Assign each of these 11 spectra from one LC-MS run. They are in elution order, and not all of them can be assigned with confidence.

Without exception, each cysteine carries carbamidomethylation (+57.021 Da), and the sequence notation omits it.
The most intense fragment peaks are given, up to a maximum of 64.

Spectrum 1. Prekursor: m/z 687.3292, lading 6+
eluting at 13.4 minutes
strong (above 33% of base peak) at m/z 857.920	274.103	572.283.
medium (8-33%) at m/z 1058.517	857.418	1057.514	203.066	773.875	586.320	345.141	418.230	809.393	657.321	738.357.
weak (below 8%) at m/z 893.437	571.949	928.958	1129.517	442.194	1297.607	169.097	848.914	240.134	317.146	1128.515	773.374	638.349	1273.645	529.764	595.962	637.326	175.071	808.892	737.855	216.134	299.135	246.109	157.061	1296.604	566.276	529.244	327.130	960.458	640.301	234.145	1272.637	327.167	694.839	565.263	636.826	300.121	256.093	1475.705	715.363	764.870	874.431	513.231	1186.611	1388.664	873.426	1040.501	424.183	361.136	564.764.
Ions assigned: no ion series assigned
Putative peptide: none found
Precursor neutral mass: 4117.932 Da

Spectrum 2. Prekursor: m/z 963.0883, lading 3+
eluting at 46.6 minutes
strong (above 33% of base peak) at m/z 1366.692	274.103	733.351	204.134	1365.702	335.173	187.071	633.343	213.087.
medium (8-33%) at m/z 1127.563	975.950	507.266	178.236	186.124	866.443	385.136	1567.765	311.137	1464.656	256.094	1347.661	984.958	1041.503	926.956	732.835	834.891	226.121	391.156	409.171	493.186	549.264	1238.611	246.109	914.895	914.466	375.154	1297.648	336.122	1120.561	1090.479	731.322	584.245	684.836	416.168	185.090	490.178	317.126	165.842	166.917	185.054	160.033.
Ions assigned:
  204.134 y2
  335.173 y3
  507.266 y5
  733.351 y7
  274.103 b3
  375.154 b4
  186.124 y2-H2O
  1365.702 y14-H3PO4
  256.094 b3-H2O
  246.109 a3
Putative peptide: SGETNGYLDGTQAEPAAGPRT(ph)PETAMGK picked at isotope +1
Match probability: 70%
Lower-ranked matches: SGETN(deam)GY(ph)LDGTQAEPAAGPRTPETAMGK (prob. 20%)
Protein's organism: Mus musculus
Precursor neutral mass: 2886.243 Da (M+1 peak)

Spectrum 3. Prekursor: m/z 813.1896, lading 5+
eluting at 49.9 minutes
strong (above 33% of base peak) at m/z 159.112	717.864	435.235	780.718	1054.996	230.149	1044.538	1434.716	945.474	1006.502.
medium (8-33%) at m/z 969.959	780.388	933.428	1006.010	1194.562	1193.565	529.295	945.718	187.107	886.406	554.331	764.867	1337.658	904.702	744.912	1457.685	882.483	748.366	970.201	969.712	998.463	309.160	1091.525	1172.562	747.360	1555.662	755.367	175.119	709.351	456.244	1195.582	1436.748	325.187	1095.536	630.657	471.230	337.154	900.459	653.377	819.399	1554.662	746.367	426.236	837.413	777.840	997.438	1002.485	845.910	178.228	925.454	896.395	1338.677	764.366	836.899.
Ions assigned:
  653.377 y5
  1337.658 y11
  1434.716 y12
  717.864 y12++
  945.474 y16++
  630.657 y16+++
  1044.538 y18++
  187.107 b2
  709.351 y12-NH3++
  819.399 b15-H3PO4++
  159.112 a2
  456.244 int(PETK)
Putative peptide: SVYGLQNDIRSHS(ph)PTHTPTPETKPPTEDELHQQIK picked at isotope +1
Match probability: 30%
Lower-ranked matches: SVY(ph)GLQNDIRSHSPTHTPTPETKPPTEDELHQQIK picked at isotope +1 (prob. 15%); SVYGLQNDIRS(ph)HSPTHTPTPETKPPTEDELHQQIK picked at isotope +1 (prob. 5%)
Too few site-determining ions to place the modification firmly.
Precursor neutral mass: 4060.912 Da (M+1 peak)

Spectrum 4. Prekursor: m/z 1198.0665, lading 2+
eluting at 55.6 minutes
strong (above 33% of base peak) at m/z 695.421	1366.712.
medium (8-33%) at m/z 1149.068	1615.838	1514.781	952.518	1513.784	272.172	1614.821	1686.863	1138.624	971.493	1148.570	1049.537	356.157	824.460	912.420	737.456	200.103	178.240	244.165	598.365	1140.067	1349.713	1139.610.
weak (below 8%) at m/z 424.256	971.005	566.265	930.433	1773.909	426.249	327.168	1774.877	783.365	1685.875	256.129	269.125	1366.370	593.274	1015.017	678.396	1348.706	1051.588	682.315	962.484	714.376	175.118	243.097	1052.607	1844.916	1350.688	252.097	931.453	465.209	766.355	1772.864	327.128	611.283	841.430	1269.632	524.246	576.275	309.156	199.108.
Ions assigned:
  175.118 y1
  272.172 y2
  598.365 y5
  695.421 y6
  824.460 y7
  952.518 y8
  1051.588 y9
  1138.624 y10
  1366.712 y12
  1513.784 y13
  1614.821 y14
  1685.875 y15
  971.005 y18++
  200.103 b2
  678.396 y6-NH3
  1348.706 y12-H2O
  962.484 y18-NH3++
  269.125 b3-H2O
  356.157 b4-H3PO4
  524.246 b6-H3PO4
  611.283 b7-H3PO4
  682.315 b8-H3PO4
  783.365 b9-H3PO4
  930.433 b10-H3PO4
  1148.570 prec-H3PO4++
  199.108 int(PT)
  256.129 int(PAS)
  327.168 int(PASA)
  424.256 int(PPTK)
  1149.068 prec-H3PO4++ isotope
  1349.713 y12-H2O isotope
  1514.781 y13 isotope
Putative peptide: AQSS(ph)PASATFPMSVQEPPTKPR picked at isotope +1
Match probability: 75%
Lower-ranked matches: AQS(ph)SPASATFPMSVQEPPTKPR picked at isotope +1 (prob. 20%)
Too few site-determining ions to place the modification firmly.
Protein's organism: Mus musculus
Precursor neutral mass: 2394.118 Da (M+1 peak)

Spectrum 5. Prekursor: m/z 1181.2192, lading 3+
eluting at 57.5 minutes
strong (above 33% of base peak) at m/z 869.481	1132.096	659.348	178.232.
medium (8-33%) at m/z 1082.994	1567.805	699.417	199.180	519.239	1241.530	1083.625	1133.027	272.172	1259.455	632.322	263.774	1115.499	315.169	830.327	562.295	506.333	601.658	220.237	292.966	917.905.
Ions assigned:
  519.239 y5
  632.322 y6
  1259.455 y11
  699.417 b7
  1567.805 b16
  315.169 y3-H2O
  199.180 a2
Putative peptide: LIAASSRPNQAGSEGQLVLSSSQSEES(ph)DLGEEGK picked at isotope +1
Match probability: 15%
Lower-ranked matches: LIAASSRPNQAGSEGQLVLSSSQS(ph)EESDLGEEGK picked at isotope +1 (prob. 15%); LIAASSRPNQAGSEGQLVLSSS(ph)QSEESDLGEEGK picked at isotope +1 (prob. 10%); LIAASSRPNQAGSEGQLVLS(ph)SSQSEESDLGEEGK picked at isotope +1 (prob. 10%)
Too few site-determining ions to place the modification firmly.
Precursor neutral mass: 3540.636 Da (M+1 peak)

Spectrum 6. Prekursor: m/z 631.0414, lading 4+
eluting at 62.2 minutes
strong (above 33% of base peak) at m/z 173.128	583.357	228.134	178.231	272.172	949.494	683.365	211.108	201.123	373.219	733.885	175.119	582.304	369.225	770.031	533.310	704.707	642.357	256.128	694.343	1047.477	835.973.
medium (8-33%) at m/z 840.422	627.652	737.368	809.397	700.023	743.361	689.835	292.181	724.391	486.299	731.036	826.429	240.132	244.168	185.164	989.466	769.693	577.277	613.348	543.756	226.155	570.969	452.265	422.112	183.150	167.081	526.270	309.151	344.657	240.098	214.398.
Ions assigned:
  175.119 y1
  272.172 y2
  373.219 y3
  486.299 y4
  583.357 y5
  292.181 y5++
  228.134 b2
  743.361 b7
  1047.477 y9-H3PO4
  211.108 b2-NH3
Putative peptide: VQSLEGEKLS(ph)PKS(ph)DIS(ph)PLTPR
Match probability: 75%
Precursor neutral mass: 2520.136 Da

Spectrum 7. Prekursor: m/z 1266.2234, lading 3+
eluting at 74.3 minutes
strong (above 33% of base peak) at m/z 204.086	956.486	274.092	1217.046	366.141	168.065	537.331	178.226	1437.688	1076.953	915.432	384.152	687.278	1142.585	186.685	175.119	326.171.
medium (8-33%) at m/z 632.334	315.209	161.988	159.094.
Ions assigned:
  175.119 y1
  537.331 y4
  956.486 y9
  1142.585 y11
  915.432 y18++
  1437.688 y28++
Putative peptide: SSSSAS(ph)SFTSVVEETEGVDGDDTGLESVSSSGTPHKR picked at isotope +1
Match probability: 10%
Lower-ranked matches: SSSS(ph)ASSFTSVVEETEGVDGDDTGLESVSSSGTPHKR picked at isotope +1 (prob. 5%); SSSSASS(ph)FTSVVEETEGVDGDDTGLESVSSSGTPHKR picked at isotope +1 (prob. 5%); S(ph)SSSASSFTSVVEETEGVDGDDTGLESVSSSGTPHKR picked at isotope +1 (prob. 5%)
Too few site-determining ions to place the modification firmly.
Precursor neutral mass: 3795.648 Da (M+1 peak)

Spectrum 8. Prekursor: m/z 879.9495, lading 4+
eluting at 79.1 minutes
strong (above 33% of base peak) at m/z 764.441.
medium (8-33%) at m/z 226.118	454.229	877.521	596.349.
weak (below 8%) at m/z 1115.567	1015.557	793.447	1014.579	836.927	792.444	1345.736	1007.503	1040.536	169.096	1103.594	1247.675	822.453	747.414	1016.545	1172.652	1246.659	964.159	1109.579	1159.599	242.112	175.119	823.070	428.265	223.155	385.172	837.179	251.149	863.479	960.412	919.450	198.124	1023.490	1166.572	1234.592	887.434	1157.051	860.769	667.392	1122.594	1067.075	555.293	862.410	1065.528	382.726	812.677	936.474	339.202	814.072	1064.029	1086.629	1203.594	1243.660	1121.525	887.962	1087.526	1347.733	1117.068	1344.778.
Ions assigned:
  175.119 y1
  792.444 y7
  863.479 y8
  1246.659 y13
  1345.736 y14
  1016.545 y22++
  862.410 b9-NH3
  919.450 b19-H2O++
  793.447 y7 isotope
Putative peptide: AHSSPASLQLGAVS(ph)PGTLTASGVVSGPAAAPAAQHLR picked at isotope +2
Match probability: 35%
Lower-ranked matches: AHSS(ph)PASLQ(deam)LGAVSPGTLTASGVVSGPAAAPAAQHLR picked at isotope +1 (prob. 10%); AHSS(ph)PASLQLGAVSPGTLTASGVVSGPAAAPAAQHLR picked at isotope +2 (prob. 5%)
Precursor neutral mass: 3515.769 Da (M+2 peak)

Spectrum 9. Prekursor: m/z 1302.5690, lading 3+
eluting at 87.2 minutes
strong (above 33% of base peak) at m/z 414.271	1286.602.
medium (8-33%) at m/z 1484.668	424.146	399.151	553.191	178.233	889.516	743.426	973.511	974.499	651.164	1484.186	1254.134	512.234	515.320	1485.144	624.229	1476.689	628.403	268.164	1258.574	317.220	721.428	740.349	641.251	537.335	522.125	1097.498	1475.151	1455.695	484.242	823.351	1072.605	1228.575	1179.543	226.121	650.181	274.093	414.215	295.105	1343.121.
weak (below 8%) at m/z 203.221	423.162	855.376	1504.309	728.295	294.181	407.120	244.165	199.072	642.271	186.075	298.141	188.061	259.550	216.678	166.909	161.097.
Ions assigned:
  317.220 y3
  414.271 y4
  515.320 y5
  628.403 y6
  743.426 y7
  973.511 y9
  1072.605 y10
  1475.151 y26-NH3++
  522.125 b4-NH3
  650.181 b5-H2O
  651.164 b5-NH3
  641.251 b6-H3PO4
  728.295 b7-H3PO4
  268.164 int(LPG)
  399.151 int(PGED)
  512.234 int(PGEDI)
Putative peptide: QNS(ph)EEASLPGEDIVEDNKSCNCEFVTEDLTPGLK picked at isotope +1
Match probability: 90%
PTMs: phosphorylation on S3
Bonds covered: 7 of 33
Protein's organism: Mus musculus
Precursor neutral mass: 3904.685 Da (M+1 peak)
Stretches of unproven order: Q1-F24, T26-E27, G32-K34

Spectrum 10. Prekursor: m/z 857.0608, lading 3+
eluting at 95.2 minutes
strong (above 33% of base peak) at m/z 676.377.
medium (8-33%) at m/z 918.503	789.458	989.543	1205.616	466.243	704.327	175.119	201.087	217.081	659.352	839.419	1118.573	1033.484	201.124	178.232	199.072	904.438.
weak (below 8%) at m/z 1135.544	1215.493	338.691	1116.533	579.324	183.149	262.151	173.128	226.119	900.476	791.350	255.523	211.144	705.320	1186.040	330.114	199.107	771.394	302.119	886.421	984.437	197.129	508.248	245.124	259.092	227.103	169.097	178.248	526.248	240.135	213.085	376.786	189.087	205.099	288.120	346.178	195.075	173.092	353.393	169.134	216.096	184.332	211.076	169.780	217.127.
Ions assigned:
  175.119 y1
  262.151 y2
  466.243 y4
  579.324 y5
  676.377 y6
  338.691 y6++
  789.458 y7
  918.503 y8
  989.543 y9
  1118.573 y10
  1205.616 y11
  201.124 b2
  245.124 y2-NH3
  659.352 y6-NH3
  1135.544 y21-H3PO4++
  346.178 b3-H2O
  704.327 b7-H3PO4
  791.350 b8-H3PO4
  904.438 b9-H3PO4
  1033.484 b10-H3PO4
  173.128 a2
  173.092 int(AE-CO)
  183.149 int(LP-CO)
  189.087 int(ES-CO)
  199.072 int(ES-H2O)
  201.087 int(AE)
  211.144 int(LP)
  217.081 int(ES)
  288.120 int(AES)
Putative peptide: LSYAS(ph)AESLETMSEAELPLGFSR picked at isotope +1
Match probability: 65%
Lower-ranked matches: LSYASAES(ph)LETMSEAELPLGFSR picked at isotope +1 (prob. 25%); LS(ph)YASAESLETMSEAELPLGFSR picked at isotope +1 (prob. 5%)
Too few site-determining ions to place the modification firmly.
Protein's organism: Mus musculus
Precursor neutral mass: 2568.161 Da (M+1 peak)

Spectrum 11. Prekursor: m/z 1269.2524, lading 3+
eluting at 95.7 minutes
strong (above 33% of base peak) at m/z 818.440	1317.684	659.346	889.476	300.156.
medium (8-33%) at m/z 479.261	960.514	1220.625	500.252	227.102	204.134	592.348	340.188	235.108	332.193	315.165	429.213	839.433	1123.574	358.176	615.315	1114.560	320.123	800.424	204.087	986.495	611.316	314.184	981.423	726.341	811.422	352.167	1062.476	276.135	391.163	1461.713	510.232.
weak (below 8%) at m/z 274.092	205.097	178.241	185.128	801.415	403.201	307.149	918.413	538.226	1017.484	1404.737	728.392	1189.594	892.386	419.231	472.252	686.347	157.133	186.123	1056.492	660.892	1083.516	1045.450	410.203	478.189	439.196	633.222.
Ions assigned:
  204.134 y2
  332.193 y3
  479.261 y4
  592.348 y5
  818.440 y7
  889.476 y8
  960.514 y9
  1123.574 y10
  1220.625 y11
  1317.684 y12
  659.346 y12++
  185.128 b2
  300.156 b3
  981.423 b9
  186.123 y2-H2O
  314.184 y3-H2O
  315.165 y3-NH3
  800.424 y7-H2O
  801.415 y7-NH3
  472.252 y9-NH3++
  429.213 b4-H2O
  157.133 a2
  205.097 int(FG)
  227.102 int(PE)
  235.108 int(FS)
  276.135 int(FQ)
  320.123 int(DFG)
  340.188 int(PEL)
  352.167 int(FGF)
  358.176 int(PPY)
  391.163 int(NEF)
  403.201 int(PYAA)
  439.196 int(FGFS)
  478.189 int(FSNE)
  500.252 int(PPYAA)
  538.226 int(KLDT(ph))
  615.315 int(PELFQ)
Putative peptide: IADFGFSNEFTVGNKLDT(ph)FCGSPPYAAPELFQGK picked at isotope +1
Match probability: 35%
Lower-ranked matches: IADFGFSNEFT(ph)VGNKLDTFCGSPPYAAPELFQGK picked at isotope +1 (prob. 30%); IADFGFSNEFTVGNKLDTFCGS(ph)PPYAAPELFQGK picked at isotope +1 (prob. 15%); IADFGFS(ph)NEFTVGNKLDTFCGSPPYAAPELFQGK picked at isotope +1 (prob. 5%)
Too few site-determining ions to place the modification firmly.
Protein's organism: Mus musculus
Precursor neutral mass: 3804.735 Da (M+1 peak)

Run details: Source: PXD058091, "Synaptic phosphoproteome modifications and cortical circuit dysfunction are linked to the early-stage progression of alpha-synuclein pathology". The sample analysed here came from Mus musculus. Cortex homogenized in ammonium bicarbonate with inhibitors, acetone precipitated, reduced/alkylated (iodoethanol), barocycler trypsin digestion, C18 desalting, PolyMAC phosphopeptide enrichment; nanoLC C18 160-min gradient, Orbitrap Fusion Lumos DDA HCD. Conditions of this sample: strain: C57; material: sensorimotor cortex homogenate; treatment: alpha-synuclein preformed fibrils; time: 3 months post-injection; extract: phosphopeptide enrichment (PolyMAC). The peptides result from digestion with trypsin. Instrument: Orbitrap Fusion Lumos (fragmentation by HCD).